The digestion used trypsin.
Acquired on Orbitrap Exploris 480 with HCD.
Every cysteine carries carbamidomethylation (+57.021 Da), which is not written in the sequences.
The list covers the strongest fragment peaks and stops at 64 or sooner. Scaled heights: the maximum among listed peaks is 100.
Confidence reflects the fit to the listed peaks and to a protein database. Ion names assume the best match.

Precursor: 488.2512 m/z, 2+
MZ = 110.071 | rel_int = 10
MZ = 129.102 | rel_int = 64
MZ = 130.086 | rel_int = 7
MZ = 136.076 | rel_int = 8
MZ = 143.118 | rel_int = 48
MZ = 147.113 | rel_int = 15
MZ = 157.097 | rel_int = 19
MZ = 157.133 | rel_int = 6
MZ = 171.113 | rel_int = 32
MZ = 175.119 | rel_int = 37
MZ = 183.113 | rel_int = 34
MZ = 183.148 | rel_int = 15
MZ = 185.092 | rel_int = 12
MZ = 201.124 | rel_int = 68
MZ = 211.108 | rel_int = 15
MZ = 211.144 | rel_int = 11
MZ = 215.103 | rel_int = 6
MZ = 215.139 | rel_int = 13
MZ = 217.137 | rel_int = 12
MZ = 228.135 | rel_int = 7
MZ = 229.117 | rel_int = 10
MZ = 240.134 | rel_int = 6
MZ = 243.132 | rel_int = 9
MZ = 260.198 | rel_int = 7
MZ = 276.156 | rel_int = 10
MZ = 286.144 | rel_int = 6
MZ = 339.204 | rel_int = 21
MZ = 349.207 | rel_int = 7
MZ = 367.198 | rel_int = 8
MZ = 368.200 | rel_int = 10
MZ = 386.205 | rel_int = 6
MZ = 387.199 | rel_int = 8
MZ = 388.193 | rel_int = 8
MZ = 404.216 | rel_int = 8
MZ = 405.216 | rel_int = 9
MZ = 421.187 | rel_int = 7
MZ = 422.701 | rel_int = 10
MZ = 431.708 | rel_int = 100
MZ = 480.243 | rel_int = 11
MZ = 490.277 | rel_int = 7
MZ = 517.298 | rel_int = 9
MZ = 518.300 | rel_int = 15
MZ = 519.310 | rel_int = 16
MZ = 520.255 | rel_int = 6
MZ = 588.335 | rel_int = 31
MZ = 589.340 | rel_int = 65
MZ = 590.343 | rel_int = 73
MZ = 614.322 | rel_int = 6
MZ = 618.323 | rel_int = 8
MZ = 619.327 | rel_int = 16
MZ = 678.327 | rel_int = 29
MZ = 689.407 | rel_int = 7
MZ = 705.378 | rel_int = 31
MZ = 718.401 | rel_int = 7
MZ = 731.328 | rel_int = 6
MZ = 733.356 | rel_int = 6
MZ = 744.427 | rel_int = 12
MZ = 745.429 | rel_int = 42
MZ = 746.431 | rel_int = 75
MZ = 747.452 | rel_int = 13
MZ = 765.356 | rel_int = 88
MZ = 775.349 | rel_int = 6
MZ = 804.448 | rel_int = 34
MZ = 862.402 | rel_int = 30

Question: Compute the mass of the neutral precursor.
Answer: 974.488 Da, from (m/z − 1.00728) × 2.

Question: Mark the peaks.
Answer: y1 +R = 175.119, y3 +MD = 421.187, y4 +V = 520.255, y6 +GT = 678.327, y7 +S = 765.356, y8 +P = 862.402, y8 2+ = 431.708, b2 +LP = 211.144, y8-H2O 2+ = 422.701, a2 = 183.148

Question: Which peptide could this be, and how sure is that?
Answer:
1) LPSGTVMDR (secure)
Probable second peptide in the scan: EVGVALQEK, charge 2, m/z 486.77; its peaks: y1 = 147.113, b2 = 229.117, y2 = 276.156, y3 = 404.216, y4 = 517.298, y5 = 588.335, y7 = 744.427